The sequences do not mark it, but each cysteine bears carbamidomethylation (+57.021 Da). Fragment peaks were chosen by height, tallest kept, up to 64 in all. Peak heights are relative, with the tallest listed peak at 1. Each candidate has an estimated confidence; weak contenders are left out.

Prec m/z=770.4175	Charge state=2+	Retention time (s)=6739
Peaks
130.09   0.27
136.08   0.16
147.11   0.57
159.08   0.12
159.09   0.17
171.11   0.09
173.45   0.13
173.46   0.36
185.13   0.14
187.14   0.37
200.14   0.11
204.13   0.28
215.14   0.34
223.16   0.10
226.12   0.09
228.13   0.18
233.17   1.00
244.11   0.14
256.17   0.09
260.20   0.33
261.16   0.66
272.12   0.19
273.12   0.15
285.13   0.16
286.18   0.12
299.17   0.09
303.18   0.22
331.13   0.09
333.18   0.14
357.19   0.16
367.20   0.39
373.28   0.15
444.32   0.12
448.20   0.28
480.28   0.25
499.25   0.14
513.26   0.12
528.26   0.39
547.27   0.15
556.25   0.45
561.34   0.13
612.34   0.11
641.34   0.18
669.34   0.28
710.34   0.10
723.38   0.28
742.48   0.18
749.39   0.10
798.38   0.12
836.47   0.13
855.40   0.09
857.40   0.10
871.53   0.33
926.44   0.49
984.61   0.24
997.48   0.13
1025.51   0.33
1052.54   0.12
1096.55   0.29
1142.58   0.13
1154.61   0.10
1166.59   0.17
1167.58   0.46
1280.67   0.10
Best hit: IFINSEIGWLYGK
Certainty: 99%
Modifications: none
Molecular formula: C75H110N16O19
Theoretical neutral mass: 1538.8133 Da
Matched intensity: 33%
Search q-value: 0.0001
From protein: Tetratricopeptide repeat protein (HMPREF0397_0477, D5RB92)
Position in protein: 606-618
Order not shown by the fragments: I1-F2, S5-E6, G8-W9
Peak identities: 130.09 (y1-NH3); 136.08 (imm(Y)); 147.11 (y1); 159.09 (imm(W)); 204.13 (y2); 233.17 (a2); 261.16 (b2); 331.13 (NSE internal); 357.19 (IGW internal); 367.20 (y3); 480.28 (y4); 723.38 (y6); 836.47 (y7); 1052.54 (y9); 1166.59 (y10)

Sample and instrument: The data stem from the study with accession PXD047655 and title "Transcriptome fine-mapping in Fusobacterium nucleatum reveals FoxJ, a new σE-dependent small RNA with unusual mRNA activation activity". Organism(s): Fusobacterium nucleatum subsp. nucleatum ATCC 23726. Experimental condition: strain: ATCC 23726; material: cells; genome: NZ_CP028109.1. The enzyme used for digestion was trypsin. Precursors were fragmented using HCD; instrument: Orbitrap Fusion.